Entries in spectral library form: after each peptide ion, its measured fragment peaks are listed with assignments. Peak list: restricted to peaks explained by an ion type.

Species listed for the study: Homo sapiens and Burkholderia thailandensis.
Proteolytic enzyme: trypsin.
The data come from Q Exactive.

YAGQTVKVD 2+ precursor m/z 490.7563
101.071;5 Q immonium
129.066;3 int. AG
134.045;5 y1
136.076;100 Y immonium
173.129;3 int. TV-CO
186.087;6 int. GQ
201.123;4 int. TV
207.113;70 a2
228.171;8 int. VK
233.113;6 y2
235.108;28 b2
257.125;2 int. AGQ
269.124;5 int. GQT-H2O
287.135;7 int. GQT
292.128;4 b3
329.218;3 int. TVK
336.191;2 y6-H2O++
361.208;19 y3
386.204;5 int. GQTV
420.190;2 b4
428.288;5 int. TVKV
460.277;6 y4
561.325;10 y5
602.292;3 b6-H2O
746.405;20 y7
817.441;10 y8
Certainty: very high, 99%

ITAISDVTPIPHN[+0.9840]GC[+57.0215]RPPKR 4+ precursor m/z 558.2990
145.097;9 int. TA-CO
157.134;33 int. AI-CO
173.092;16 int. TA
173.128;8 int. IS-CO
175.119;39 y1
185.128;14 int. AI
187.144;35 a2
197.129;40 b2-H2O
201.123;15 int. IS
215.139;26 b2
235.119;8 int. PH
268.166;40 b3-H2O
286.176;14 b3
302.135;14 int. SDV
316.151;9 int. ISD
350.146;7 int. PHN[+0.9840]
403.183;12 int. SDVT
407.208;18 y10+++
435.739;22 y7++
477.255;7 y12+++
493.254;29 y8++
497.321;9 y4
510.935;9 y13+++
610.309;72 y10++
715.377;100 y12++
765.902;33 y13++
815.440;12 y14++
870.471;14 y7
916.467;22 y16++
Certainty: very high, 99%

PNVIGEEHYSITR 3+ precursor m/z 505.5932
102.055;9 E immonium
110.072;37 H immonium
136.076;16 Y immonium
158.093;7 y1-NH3
175.119;34 y1
184.108;18 a2
186.124;37 y3-H2O++
187.071;7 int. GE
212.103;100 b2
214.119;30 int. NV
259.140;6 y2-NH3
267.108;7 int. EH
276.167;8 y2
311.171;36 b3
388.706;26 y6++
444.221;11 y7-H2O++
453.172;8 int. GEEH
453.228;9 y7++
476.282;48 y4
537.254;7 y9-H2O++
546.259;87 y9++
602.801;61 y10++
639.345;65 y5
652.336;23 y11++
652.836;25 y11++ isotope
709.356;16 y12++
709.858;16 y12++ isotope
776.403;27 y6
905.445;14 y7
1091.511;40 y9
1204.595;15 y10
Certainty: very high, 99%

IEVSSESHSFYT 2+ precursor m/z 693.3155
102.055;6 y1-H2O
110.072;8 H immonium
120.066;12 y1
120.081;6 F immonium
136.076;38 Y immonium
187.108;4 int. VS
201.123;8 int. EV-CO
215.139;62 a2
225.099;5 int. SH
229.118;3 int. EV
243.134;100 b2
265.119;3 y2-H2O
283.128;14 y2
342.204;7 b3
654.289;4 y5
741.315;3 y6
938.420;3 b9-H2O
956.429;4 b9
957.397;7 y8
1026.424;4 y9-H2O
1044.427;16 y9
1085.490;7 b10-H2O
1103.500;8 b10
1125.488;4 y10-H2O
1143.496;17 y10
1272.525;4 y11
Certainty: very high, 99%

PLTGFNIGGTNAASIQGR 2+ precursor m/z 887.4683
120.081;5 F immonium
175.119;4 y1
183.149;29 a2
211.144;21 b2
215.137;3 int. LT
232.140;10 y2
262.119;4 int. FN
294.182;3 b3-H2O
312.192;15 b3
319.141;3 int. GFN
351.203;3 b4-H2O
360.198;14 y3
369.214;9 b4
420.187;8 int. TGFN
432.223;2 int. GFNI
473.283;6 y4
498.268;2 b5-H2O
560.314;15 y5
602.329;2 a6
612.310;3 b6-H2O
613.298;17 b6-NH3
630.325;17 b6
631.346;15 y6
702.389;8 y7
715.416;6 a7
725.398;3 b7-H2O
726.384;4 b7-NH3
743.409;18 b7
773.889;3 y16-NH3++
782.391;5 y16++
816.432;9 y8
878.463;11 p-H2O++
878.962;13 p-H2O++ isotope
917.485;7 y9
974.504;20 y10
1013.510;3 y11-H2O
1031.524;100 y11
1126.587;2 y12-H2O
1144.610;24 y12
1241.631;3 y13-NH3
1258.651;25 y13
1405.719;6 y14
1462.743;11 y15
1563.790;9 y16
1564.786;10 y16 isotope
Certainty: very high, 99%